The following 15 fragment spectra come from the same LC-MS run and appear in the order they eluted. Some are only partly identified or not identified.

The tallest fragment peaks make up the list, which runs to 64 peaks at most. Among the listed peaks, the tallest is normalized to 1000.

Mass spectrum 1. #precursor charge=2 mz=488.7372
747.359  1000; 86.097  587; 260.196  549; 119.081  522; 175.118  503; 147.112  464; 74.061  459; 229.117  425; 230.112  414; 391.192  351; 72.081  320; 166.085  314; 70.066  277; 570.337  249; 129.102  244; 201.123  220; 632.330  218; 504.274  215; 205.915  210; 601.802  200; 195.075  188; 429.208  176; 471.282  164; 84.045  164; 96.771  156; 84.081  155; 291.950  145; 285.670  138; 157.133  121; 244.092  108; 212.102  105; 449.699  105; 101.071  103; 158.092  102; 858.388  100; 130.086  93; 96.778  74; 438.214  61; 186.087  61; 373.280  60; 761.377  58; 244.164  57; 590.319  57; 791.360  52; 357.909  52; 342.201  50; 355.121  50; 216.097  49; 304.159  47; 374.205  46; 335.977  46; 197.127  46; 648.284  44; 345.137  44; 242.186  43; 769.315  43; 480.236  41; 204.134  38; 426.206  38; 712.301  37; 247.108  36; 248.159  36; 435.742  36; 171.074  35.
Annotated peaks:
* 74.06 = a(1)
* 84.05 = imm. E-H2O
* 86.10 = imm. L/I
* 101.07 = imm. Q
* 158.09 = y(1)-NH3
* 175.12 = y(1)
* 212.10 = b(2)-H2O
* 230.11 = b(2)
* 304.16 = y(2)
* 345.14 = b(3)
* 391.19 = y(3)
* 429.21 = y(7)-H2O++
* 438.21 = y(7)++
* 504.27 = y(4)
* 632.33 = y(5)
* 747.36 = y(6)
* 858.39 = y(7)-NH3
Suggested sequence: TQDQLSER
Probability correct: 0.99

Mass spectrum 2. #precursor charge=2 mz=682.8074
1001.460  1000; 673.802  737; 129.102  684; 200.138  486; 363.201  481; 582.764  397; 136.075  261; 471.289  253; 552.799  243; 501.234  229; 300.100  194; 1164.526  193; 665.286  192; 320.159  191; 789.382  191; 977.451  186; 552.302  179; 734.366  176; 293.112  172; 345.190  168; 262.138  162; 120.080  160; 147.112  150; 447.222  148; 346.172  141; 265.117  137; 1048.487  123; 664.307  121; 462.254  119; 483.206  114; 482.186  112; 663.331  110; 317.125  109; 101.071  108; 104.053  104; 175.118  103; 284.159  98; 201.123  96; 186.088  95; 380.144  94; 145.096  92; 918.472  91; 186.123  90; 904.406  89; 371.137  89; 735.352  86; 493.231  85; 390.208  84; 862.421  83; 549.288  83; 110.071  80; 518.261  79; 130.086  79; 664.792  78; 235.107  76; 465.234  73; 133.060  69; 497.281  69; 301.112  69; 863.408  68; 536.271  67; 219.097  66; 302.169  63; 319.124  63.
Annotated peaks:
* 101.07 = a(1)
* 104.05 = imm. M
* 129.10 = y(1)-H2O
* 130.09 = y(1)-NH3
* 147.11 = y(1)
* 186.09 = b(2)
* 262.14 = y(2)
* 300.10 = b(3)-NH3
* 317.13 = b(3)
* 371.14 = b(4)-NH3
* 462.25 = y(4)
* 549.29 = y(5)
* 663.33 = y(6)
* 673.80 = prec-H2O++
* 734.37 = y(7)
* 862.42 = y(8)
* 977.45 = y(9)
* 1048.49 = y(10)
Suggested sequence: QGMAN[+0.9840]QANSSIDK
Probability correct: 0.70
Next best: QGMANQAN[+0.9840]SSIDK (0.15); QGMANQ[+0.9840]ANSSIDK (0.15)
Too few site-determining ions to place the modification firmly.

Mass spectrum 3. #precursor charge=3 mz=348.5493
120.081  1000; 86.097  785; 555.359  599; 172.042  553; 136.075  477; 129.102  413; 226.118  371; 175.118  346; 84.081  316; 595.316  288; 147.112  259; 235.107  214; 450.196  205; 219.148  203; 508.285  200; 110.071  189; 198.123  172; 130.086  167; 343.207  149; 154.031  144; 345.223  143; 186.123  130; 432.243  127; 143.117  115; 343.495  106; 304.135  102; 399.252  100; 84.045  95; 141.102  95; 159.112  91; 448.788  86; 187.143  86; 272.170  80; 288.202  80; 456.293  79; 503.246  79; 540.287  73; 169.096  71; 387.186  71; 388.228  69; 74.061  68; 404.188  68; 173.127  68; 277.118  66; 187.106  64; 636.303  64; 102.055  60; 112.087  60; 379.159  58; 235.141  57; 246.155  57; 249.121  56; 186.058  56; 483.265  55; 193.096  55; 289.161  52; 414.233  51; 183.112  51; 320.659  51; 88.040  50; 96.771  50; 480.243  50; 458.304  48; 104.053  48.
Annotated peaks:
* 86.10 = imm. L/I
* 112.09 = imm. R-NH3
* 120.08 = imm. F
* 175.12 = y(1)
* 219.15 = a(2)
* 246.16 = y(2)
* 345.22 = y(3)
* 399.25 = y(7)++
* 448.79 = y(8)++
* 458.30 = y(4)
* 555.36 = y(5)
Suggested sequence: FVGK[+57.0215]PLVAR
Probability correct: 0.70
Next best: none of these (0.30)

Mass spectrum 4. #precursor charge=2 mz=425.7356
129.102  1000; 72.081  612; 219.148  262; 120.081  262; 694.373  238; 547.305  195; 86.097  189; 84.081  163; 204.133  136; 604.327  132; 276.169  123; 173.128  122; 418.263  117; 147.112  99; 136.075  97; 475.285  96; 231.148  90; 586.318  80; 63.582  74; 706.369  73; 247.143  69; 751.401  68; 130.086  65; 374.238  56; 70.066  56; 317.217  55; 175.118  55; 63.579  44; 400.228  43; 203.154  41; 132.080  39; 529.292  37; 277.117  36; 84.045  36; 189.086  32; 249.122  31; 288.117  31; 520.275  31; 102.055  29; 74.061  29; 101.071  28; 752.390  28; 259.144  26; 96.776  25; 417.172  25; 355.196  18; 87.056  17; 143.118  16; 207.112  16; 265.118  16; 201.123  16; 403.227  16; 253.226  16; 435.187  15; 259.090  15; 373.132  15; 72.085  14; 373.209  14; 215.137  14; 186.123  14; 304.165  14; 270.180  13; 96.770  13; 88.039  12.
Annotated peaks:
* 72.08 = imm. V
* 74.06 = imm. T
* 84.05 = imm. E-H2O
* 84.08 = imm. K-NH3
* 86.10 = imm. L/I
* 102.06 = imm. E
* 120.08 = imm. F
* 129.10 = a(1)
* 130.09 = y(1)-NH3
* 147.11 = y(1)
* 201.12 = y(4)-NH3++
* 249.12 = FE-CO internal
* 276.17 = a(2)
* 277.12 = FE internal
* 288.12 = ETG internal
* 304.17 = b(2)
* 317.22 = y(3)
* 418.26 = y(4)
* 435.19 = FETG internal
* 529.29 = y(5)-H2O
* 547.31 = y(5)
* 694.37 = y(6)
Suggested sequence: [+57.0215]-VFETGIK
Probability correct: 0.40
Next best: VFE[+57.0215]TGIK (0.15); VFETGIK[+57.0215] (0.05); none of these (0.40)
Too few site-determining ions to place the modification firmly.

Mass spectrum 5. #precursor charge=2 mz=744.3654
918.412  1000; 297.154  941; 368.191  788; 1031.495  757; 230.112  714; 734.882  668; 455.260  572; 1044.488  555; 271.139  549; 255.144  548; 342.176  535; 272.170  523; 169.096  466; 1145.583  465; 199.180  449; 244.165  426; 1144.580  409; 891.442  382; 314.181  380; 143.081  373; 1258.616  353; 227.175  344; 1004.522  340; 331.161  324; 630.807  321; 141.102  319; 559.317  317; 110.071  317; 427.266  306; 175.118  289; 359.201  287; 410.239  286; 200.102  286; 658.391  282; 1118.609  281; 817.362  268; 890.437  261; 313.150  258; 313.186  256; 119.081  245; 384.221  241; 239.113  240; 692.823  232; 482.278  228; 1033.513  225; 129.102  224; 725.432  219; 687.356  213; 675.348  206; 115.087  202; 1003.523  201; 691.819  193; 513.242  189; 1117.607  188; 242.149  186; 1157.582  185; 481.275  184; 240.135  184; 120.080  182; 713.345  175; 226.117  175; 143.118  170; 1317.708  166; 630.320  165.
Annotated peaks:
* 110.07 = imm. H
* 230.11 = b(2)
* 313.15 = b(3)-H2O
* 331.16 = b(3)
* 513.24 = y(5)
* 1044.49 = y(10)
* 1157.58 = y(11)
* 1258.62 = y(12)
Suggested sequence: TQTISTETIH[+57.0215]ATAG
Probability correct: 0.35
Next best: none of these (0.65)

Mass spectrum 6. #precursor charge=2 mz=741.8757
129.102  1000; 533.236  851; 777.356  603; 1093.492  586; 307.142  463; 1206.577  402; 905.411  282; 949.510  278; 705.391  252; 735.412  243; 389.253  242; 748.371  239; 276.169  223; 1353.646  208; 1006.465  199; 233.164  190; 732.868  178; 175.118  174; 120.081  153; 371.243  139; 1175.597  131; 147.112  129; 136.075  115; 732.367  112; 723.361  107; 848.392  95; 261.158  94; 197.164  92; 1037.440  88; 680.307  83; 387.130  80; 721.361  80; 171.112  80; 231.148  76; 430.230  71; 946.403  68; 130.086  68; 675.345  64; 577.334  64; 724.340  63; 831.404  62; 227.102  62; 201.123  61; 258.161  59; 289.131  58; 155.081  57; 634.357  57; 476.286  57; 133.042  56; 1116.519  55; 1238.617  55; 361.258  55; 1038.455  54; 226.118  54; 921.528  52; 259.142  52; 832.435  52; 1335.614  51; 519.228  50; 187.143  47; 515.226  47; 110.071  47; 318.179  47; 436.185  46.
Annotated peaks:
* 120.08 = imm. F
* 129.10 = y(1)-H2O
* 130.09 = y(1)-NH3
* 133.04 = imm. C(cam)
* 147.11 = y(1)
* 201.12 = IS internal
* 226.12 = GAP internal
* 227.10 = PE internal
* 233.16 = FI-CO internal
* 258.16 = b(2)-H2O
* 259.14 = b(2)-NH3
* 261.16 = FI internal
* 276.17 = b(2)
* 289.13 = y(2)-H2O
* 307.14 = y(2)
* 361.26 = a(3)
* 371.24 = b(3)-H2O
* 387.13 = PEC[+57.0215] internal
* 389.25 = b(3)
* 436.19 = y(3)
* 476.29 = b(4)
* 515.23 = y(4)-H2O
* 533.24 = y(4)
* 577.33 = b(5)
* 634.36 = b(6)
* 680.31 = y(5)
* 705.39 = b(7)
* 732.37 = prec-H2O++
* 732.87 = prec-NH3++
* 777.36 = y(6)
* 848.39 = y(7)
* 905.41 = y(8)
* 949.51 = b(9)
* 1006.47 = y(9)
* 1093.49 = y(10)
* 1175.60 = b(11)
* 1206.58 = y(11)
* 1353.65 = y(12)
Suggested sequence: KFISTGAPFPEC[+57.0215]K selected as M+1
Probability correct: 0.99

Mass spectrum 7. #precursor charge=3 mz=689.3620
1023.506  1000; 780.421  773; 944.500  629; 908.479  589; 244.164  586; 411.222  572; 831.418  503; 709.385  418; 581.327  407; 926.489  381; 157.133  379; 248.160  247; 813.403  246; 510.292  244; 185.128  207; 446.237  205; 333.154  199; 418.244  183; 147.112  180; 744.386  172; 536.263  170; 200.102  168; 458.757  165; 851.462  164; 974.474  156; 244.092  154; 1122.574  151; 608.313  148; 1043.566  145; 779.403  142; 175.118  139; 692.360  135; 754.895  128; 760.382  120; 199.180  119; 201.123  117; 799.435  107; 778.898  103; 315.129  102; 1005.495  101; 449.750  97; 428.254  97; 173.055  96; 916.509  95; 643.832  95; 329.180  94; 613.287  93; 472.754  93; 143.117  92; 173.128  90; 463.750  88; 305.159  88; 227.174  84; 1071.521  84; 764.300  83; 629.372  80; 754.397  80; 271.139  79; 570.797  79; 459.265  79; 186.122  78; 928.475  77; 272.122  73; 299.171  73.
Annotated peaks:
* 147.11 = y(1)
* 157.13 = a(2)
* 173.13 = SL-CO internal
* 185.13 = b(2)
* 200.10 = AQ internal
* 201.12 = SL internal
* 248.16 = y(2)
* 271.14 = VNG internal
* 299.17 = QAV internal
* 411.22 = y(3)
* 510.29 = y(4)
* 570.80 = b(11)-H2O++
* 581.33 = y(5)
* 608.31 = b(12)++
* 643.83 = b(13)++
* 692.36 = y(6)-NH3
* 709.39 = y(6)
* 778.90 = b(16)++
* 779.40 = b(16)++ isotope
* 780.42 = y(7)
* 851.46 = y(8)
* 908.48 = y(9)
* 1005.50 = y(10)-NH3
Suggested sequence: ALTSK[+58.0055]ADSLVNGAAQAVYTK
Probability correct: 0.65
Next best: none of these (0.35)

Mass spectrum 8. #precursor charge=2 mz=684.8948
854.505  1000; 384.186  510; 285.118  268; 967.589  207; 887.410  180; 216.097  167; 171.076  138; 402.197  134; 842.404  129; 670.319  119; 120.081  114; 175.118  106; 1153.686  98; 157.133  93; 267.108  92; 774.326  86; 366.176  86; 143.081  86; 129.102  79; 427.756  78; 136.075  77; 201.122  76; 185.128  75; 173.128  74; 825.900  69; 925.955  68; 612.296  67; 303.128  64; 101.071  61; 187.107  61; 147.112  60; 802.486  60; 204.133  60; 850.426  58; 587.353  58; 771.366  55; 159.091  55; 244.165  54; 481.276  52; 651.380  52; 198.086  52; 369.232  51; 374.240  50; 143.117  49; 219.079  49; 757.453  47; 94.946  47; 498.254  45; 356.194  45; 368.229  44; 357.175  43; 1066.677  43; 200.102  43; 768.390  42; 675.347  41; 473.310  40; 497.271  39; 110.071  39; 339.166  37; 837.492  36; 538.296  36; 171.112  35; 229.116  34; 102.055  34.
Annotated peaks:
* 129.10 = y(1)-H2O
* 143.12 = GI-CO internal
* 147.11 = y(1)
* 171.11 = GI internal
* 187.11 = y(2)-NH3
* 198.09 = b(2)-H2O
* 204.13 = y(2)
* 216.10 = b(2)
* 285.12 = b(3)-H2O
* 303.13 = b(3)
* 374.24 = y(4)
* 384.19 = b(4)-H2O
* 402.20 = b(4)
* 427.76 = y(9)++
* 473.31 = y(5)
* 481.28 = PGINV internal
* 497.27 = b(5)-H2O
* 538.30 = PGINVG internal
* 587.35 = y(6)
* 757.45 = y(8)
* 854.51 = y(9)
* 967.59 = y(10)
* 1153.69 = y(12)
Suggested sequence: [+57.0215]-GTSVLPGINVGIGK
Probability correct: 0.65
Next best: none of these (0.35)

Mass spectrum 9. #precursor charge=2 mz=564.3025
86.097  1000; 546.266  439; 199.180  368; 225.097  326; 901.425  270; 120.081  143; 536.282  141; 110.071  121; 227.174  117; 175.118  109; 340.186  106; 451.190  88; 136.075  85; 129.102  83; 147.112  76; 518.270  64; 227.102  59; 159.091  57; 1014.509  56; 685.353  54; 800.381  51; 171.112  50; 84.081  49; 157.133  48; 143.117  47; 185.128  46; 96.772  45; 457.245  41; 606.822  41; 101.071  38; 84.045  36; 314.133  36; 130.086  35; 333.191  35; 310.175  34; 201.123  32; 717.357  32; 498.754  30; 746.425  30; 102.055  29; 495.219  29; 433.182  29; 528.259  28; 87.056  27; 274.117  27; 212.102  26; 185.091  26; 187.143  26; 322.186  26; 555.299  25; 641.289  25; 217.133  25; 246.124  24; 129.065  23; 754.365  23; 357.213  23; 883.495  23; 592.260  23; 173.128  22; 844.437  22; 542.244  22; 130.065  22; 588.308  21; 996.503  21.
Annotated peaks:
* 84.08 = imm. K-NH3
* 86.10 = imm. L/I
* 120.08 = imm. F
* 129.10 = y(1)-H2O
* 130.09 = y(1)-NH3
* 136.08 = imm. Y
* 147.11 = y(1)
* 199.18 = a(2)
* 227.17 = b(2)
* 310.18 = y(2)
* 457.25 = y(3)
* 498.75 = y(8)-H2O++
* 555.30 = prec-H2O++
* 685.35 = y(5)
* 800.38 = y(6)
* 901.43 = y(7)
* 996.50 = y(8)-H2O
* 1014.51 = y(8)
Suggested sequence: LLTDLDFYK
Probability correct: 0.99

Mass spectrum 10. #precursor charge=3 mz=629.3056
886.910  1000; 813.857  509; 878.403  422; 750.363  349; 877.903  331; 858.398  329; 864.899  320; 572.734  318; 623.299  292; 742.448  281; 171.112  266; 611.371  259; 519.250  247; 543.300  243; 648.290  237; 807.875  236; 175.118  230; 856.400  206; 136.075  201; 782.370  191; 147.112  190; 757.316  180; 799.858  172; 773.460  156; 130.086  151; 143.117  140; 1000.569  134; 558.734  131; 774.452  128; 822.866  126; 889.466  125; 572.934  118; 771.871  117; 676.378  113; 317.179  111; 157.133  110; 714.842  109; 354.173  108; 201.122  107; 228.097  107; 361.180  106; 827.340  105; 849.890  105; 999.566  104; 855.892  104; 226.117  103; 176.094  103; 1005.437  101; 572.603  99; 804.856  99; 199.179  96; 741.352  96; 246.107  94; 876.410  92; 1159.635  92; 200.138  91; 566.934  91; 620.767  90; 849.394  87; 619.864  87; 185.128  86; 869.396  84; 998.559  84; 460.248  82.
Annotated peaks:
* 130.09 = y(1)-NH3
* 143.12 = a(2)
* 147.11 = y(1)
* 171.11 = b(2)
* 572.60 = y(16)+++
* 572.93 = y(16)+++ isotope
* 623.30 = prec-H2O+++
* 714.84 = y(13)++
* 741.35 = b(8)-H2O
* 742.45 = y(7)
* 750.36 = y(14)++
* 807.88 = y(15)++
* 849.39 = y(16)-H2O++
* 849.89 = y(16)-NH3++
* 858.40 = y(16)++
* 877.90 = y(17)-H2O++
* 878.40 = y(17)-NH3++
* 886.91 = y(17)++
Suggested sequence: LGTDAGMLAFEPATVNIK, carrying a calcium ion in place of two protons (+37.947 Da) at an undetermined site
Probability correct: 0.40
Next best: none of these (0.60)

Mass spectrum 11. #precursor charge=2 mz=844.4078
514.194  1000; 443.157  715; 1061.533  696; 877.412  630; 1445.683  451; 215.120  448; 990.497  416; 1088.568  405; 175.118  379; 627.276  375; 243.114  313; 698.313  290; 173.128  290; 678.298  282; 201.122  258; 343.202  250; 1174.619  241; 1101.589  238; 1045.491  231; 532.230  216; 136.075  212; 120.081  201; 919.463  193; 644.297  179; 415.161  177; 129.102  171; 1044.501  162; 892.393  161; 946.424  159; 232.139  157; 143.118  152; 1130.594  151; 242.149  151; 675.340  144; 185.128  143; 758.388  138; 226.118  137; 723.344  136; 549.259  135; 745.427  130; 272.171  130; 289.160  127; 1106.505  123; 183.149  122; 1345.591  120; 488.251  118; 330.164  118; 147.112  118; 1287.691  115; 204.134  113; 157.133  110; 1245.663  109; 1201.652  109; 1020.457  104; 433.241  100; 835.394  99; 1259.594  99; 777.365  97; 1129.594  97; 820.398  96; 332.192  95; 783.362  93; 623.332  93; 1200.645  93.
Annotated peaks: -
Suggested sequence: not identified

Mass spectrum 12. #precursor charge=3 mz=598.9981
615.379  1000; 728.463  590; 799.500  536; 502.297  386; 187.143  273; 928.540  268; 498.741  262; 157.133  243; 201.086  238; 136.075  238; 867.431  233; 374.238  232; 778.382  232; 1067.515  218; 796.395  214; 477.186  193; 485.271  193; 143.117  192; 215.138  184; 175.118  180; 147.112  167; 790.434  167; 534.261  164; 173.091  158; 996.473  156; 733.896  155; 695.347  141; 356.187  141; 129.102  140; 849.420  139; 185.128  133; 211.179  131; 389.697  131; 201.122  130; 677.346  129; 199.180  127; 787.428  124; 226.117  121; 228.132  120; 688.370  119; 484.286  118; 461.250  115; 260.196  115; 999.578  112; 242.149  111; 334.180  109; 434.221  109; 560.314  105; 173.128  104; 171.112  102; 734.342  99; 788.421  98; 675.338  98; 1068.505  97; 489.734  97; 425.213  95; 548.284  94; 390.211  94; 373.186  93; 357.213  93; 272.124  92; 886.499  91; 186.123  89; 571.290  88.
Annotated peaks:
* 129.10 = y(1)-H2O
* 147.11 = y(1)
* 157.13 = AL-CO internal
* 173.09 = TA internal
* 185.13 = AL internal
* 201.09 = AE internal
* 228.13 = NL internal
* 242.15 = LQ internal
* 260.20 = y(2)
* 272.12 = AEA internal
* 357.21 = y(3)-NH3
* 373.19 = b(3)-NH3
* 374.24 = y(3)
* 389.70 = b(7)-H2O++
* 390.21 = b(3)
* 425.21 = b(8)-H2O++
* 434.22 = b(8)++
* 461.25 = b(4)
* 484.29 = y(4)-H2O
* 485.27 = y(4)-NH3
* 489.73 = b(9)-H2O++
* 498.74 = b(9)++
* 502.30 = y(4)
* 534.26 = b(10)++
* 548.28 = b(5)
* 615.38 = y(5)
* 695.35 = b(6)
* 728.46 = y(6)
* 778.38 = b(7)-H2O
* 787.43 = y(14)-NH3++
* 796.40 = b(7)
* 799.50 = y(7)
* 849.42 = b(8)-H2O
* 867.43 = b(8)
* 928.54 = y(8)
* 996.47 = b(9)
* 999.58 = y(9)
* 1067.52 = b(10)
Suggested sequence: FGK[+57.0215]ASFTAEALLQNLK
Probability correct: 0.50
Next best: [+57.0215]-FGKASFTAEALLQNLK (0.20); none of these (0.30)
Too few site-determining ions to place the modification firmly.

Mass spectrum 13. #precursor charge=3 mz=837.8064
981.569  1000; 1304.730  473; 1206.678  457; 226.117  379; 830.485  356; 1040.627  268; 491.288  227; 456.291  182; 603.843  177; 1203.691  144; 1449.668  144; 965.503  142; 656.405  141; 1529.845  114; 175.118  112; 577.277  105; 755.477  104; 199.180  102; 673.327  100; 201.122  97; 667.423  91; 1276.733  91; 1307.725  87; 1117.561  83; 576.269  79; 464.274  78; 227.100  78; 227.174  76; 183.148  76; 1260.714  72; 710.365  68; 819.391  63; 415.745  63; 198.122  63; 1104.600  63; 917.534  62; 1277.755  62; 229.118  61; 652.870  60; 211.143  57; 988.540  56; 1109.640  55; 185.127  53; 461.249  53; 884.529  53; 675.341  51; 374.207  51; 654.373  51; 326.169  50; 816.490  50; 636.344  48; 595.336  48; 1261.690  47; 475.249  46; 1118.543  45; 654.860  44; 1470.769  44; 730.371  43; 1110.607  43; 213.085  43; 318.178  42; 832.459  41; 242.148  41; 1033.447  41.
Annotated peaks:
* 175.12 = y(1)
* 183.15 = PI-CO internal
* 185.13 = AL internal
* 198.12 = PQ-CO internal
* 199.18 = IL-CO internal
* 201.12 = SI internal
* 211.14 = PI internal
* 226.12 = PQ internal
* 227.10 = PE internal
* 227.17 = IL internal
* 229.12 = EV internal
* 242.15 = QI internal
* 326.17 = PEV internal
* 374.21 = LYP internal
* 415.75 = b(7)++
* 456.29 = y(4)
* 464.27 = b(8)++
* 491.29 = y(9)++
* 595.34 = y(11)-NH3++
* 603.84 = y(11)++
* 652.87 = b(11)++
* 654.37 = y(12)++
* 656.41 = y(6)
* 667.42 = b(6)
* 755.48 = y(7)
* 830.49 = b(7)
* 832.46 = y(15)-NH3++
* 981.57 = y(9)
* 1040.63 = b(9)
* 1203.69 = b(10)
* 1206.68 = y(11)
* 1276.73 = a(11)
* 1304.73 = b(11)
* 1307.73 = y(12)
* 1529.85 = b(13)
Suggested sequence: RVGQILYPIYTPQPEVSIPALR selected as M+1
Probability correct: 0.99

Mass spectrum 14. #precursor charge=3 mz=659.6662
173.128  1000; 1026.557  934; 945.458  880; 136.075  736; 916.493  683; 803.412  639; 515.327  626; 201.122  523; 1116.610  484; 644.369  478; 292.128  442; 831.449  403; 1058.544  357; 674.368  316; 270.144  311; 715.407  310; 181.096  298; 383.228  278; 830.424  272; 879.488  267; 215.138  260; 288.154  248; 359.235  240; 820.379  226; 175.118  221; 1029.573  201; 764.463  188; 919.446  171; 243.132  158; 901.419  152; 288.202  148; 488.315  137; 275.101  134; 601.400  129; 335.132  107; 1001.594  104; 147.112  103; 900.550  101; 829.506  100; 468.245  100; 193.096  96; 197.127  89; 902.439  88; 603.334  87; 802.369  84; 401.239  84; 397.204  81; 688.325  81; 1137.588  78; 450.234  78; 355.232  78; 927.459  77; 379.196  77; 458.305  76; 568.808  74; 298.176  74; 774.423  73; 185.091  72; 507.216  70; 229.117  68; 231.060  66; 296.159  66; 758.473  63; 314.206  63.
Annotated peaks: -
Suggested sequence: none found

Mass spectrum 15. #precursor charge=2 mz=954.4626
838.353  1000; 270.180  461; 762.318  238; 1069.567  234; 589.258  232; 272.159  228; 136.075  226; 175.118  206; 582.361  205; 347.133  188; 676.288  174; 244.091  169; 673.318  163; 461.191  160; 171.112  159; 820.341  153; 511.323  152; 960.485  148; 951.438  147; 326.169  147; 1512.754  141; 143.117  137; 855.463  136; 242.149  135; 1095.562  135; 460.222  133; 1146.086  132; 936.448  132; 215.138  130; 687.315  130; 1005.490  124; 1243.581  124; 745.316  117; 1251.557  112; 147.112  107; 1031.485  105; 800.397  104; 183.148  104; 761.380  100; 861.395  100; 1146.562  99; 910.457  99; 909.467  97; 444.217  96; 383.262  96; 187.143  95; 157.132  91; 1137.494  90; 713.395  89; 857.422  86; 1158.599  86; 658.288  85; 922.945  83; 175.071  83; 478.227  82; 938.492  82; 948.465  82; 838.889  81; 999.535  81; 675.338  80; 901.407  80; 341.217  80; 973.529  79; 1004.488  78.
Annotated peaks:
* 143.12 = a(2)
* 171.11 = b(2)
* 242.15 = LGA internal
* 270.18 = b(3)
* 341.22 = VLGA internal
* 383.26 = b(4)
* 511.32 = b(6)
* 582.36 = b(7)
* 589.26 = PTFDQ internal
* 676.29 = PTFDQS internal
* 713.40 = b(8)
* 820.34 = y(8)-H2O
* 838.35 = y(8)
* 951.44 = y(9)
* 1069.57 = b(11)
Suggested sequence: GLVLGAAMDQLPTFDQSSG selected as M+1
Probability correct: 0.90

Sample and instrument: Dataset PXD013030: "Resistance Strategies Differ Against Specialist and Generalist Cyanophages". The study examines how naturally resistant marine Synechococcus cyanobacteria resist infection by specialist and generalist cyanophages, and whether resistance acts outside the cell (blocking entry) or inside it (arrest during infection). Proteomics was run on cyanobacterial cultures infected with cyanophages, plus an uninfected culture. Experimental condition: organism: Synechococcus; treatment: cyanophage infection. Proteolysis was carried out with trypsin. MS2 spectra: HCD, acquired on Q Exactive.